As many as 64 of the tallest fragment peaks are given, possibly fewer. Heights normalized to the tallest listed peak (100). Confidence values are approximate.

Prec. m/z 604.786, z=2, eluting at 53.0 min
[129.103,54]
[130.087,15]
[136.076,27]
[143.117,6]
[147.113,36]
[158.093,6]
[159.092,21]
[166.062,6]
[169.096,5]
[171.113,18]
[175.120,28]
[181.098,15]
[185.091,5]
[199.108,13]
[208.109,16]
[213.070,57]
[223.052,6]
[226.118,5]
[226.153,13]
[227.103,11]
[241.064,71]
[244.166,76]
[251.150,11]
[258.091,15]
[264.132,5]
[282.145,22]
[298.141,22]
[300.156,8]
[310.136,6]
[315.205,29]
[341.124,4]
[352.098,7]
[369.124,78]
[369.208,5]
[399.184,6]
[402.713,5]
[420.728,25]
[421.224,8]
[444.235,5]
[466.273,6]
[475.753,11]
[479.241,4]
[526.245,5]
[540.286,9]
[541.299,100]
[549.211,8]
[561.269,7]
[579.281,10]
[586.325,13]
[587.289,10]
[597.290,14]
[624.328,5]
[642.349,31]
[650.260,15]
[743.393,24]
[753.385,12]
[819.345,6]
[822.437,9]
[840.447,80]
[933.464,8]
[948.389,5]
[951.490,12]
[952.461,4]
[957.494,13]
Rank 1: C[+39.9949]PQPTTPEAPK [medium, 75%]
Neutral mass: 1207.557 Da
Fragment matches:
147.11: y1+
244.17: y2+
315.21: y3+
541.30: y5+
642.35: y6+
743.39: y7+
840.45: y8+
420.73: y8++
241.06: b2+
369.12: b3+
129.10: y1-H2O+
130.09: y1-NH3+
226.15: y2-H2O+
822.44: y8-H2O+
951.49: y9-NH3+
475.75: y9-H2O++
223.05: b2-H2O+
352.10: b3-NH3+
549.21: b5-H2O+
650.26: b6-H2O+
213.07: a2+
169.10: int AP
171.11: int PT-CO
181.10: int PT-H2O
199.11: int PT
226.12: int PQ
227.10: int PE
282.15: int PTT-H2O
298.14: int PEA
300.16: int PTT
597.29: int PTTPEA

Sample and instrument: Sample from Bombyx mori. Sample details: material: whole animal; time: pupa, day 3 post-pupation; stage: pupa. Cleavage enzyme: trypsin. MS instrument: Orbitrap Exploris 480 | fragmentation: HCD.